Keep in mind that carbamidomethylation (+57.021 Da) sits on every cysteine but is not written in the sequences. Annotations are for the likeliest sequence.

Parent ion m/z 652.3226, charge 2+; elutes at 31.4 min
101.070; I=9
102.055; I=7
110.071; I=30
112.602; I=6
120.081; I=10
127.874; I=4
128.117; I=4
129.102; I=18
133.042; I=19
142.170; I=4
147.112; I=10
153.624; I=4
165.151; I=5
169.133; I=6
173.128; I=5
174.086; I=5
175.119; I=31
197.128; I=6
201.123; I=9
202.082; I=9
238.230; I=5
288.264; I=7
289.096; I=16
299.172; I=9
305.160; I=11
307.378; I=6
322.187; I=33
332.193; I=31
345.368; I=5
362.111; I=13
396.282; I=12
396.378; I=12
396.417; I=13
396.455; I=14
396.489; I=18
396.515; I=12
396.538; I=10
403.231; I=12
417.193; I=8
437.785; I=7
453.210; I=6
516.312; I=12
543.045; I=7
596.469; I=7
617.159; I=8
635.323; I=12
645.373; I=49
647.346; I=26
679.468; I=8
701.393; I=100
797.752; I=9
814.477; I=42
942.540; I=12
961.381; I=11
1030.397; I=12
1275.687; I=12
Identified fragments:
101.07	imm(Q)
129.10	y1-H2O
133.04	imm(C(cam))
147.11	y1
174.09	a2
202.08	b2
299.17	int. QIG
332.19	y3
362.11	b3
403.23	y4
516.31	y5
701.39	y7
814.48	y8
942.54	y9
Leading candidate: NSCQIGQLAGQK
Probability: 99%
PTMs: only the fixed ones
Formula: C52H90N18O19S
Explained intensity: 38%
Bonds covered: 8 of 11
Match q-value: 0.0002
Protein match: Elongation factor G, mitochondrial (A0A5K4F0D0)
Protein's organism: Schistosoma mansoni
Neutral mass: 1302.631 Da
Order not shown by the fragments: N1-S2, G6-Q7, G10-Q11

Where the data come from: Organism(s): Schistosoma mansoni. Conditions of this sample: material: esophageal fragment of adult worm; time: adult, 45 days after mouse infection. Proteolytic enzyme: trypsin. These spectra were measured on Q Exactive HF.